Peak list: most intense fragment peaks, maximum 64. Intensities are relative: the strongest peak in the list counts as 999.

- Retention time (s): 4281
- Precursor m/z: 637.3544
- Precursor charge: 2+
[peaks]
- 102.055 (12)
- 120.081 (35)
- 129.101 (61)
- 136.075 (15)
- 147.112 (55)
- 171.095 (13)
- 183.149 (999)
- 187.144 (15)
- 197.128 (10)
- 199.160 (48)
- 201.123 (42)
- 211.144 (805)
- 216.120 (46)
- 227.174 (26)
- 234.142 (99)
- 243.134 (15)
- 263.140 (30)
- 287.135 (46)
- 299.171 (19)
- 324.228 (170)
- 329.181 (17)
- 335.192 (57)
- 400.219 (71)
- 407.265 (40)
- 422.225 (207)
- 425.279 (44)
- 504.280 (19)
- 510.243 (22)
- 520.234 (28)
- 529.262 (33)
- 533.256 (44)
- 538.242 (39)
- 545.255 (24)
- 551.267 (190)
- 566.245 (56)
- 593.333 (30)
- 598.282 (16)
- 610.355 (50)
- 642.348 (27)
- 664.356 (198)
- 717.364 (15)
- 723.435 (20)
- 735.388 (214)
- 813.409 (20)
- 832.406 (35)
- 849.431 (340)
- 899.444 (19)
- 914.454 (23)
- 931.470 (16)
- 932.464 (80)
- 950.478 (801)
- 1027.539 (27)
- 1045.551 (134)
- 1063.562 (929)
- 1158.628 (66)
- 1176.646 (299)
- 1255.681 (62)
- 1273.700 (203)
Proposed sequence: PLLTNALESTSK 99%
Mods: none
Elemental formula: C55H96N14O20
Mass error: +1.3 ppm
Share of listed intensity explained: 90%
Backbone bonds with an ion: 11 of 11
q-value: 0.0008
Neutral mass: 1272.694 Da
Specificity: one end was not made by the enzyme
Residues the ladder does not order: none
Interpreted peaks: 147.112 -> y1 +K, 234.142 -> y2 +S, 335.192 -> y3 +T, 422.225 -> y4 +S, 551.267 -> y5 +E, 664.356 -> y6 +L, 735.388 -> y7 +A, 849.431 -> y8 +N, 950.478 -> y9 +T, 1063.562 -> y10 +L, 1176.646 -> y11 +L, 211.144 -> b2 +PL, 324.228 -> b3 +L, 425.279 -> b4 +T, 610.355 -> b6 +NA, 723.435 -> b7 +L, 129.101 -> y1-18, 533.256 -> y5-18, 832.406 -> y8-17, 932.464 -> y9-18, 1045.551 -> y10-18, 1158.628 -> y11-18, 407.265 -> b4-18, 593.333 -> b6-17, 183.149 -> a2, 1273.700 -> precursor, 227.174 -> int(LL), 243.134 -> int(LE), 287.135 -> int(TNA), 299.171 -> int(NAL), 329.181 -> int(LTN), 400.219 -> int(LTNA), 102.055 -> imm E

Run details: Digestion protease: trypsin.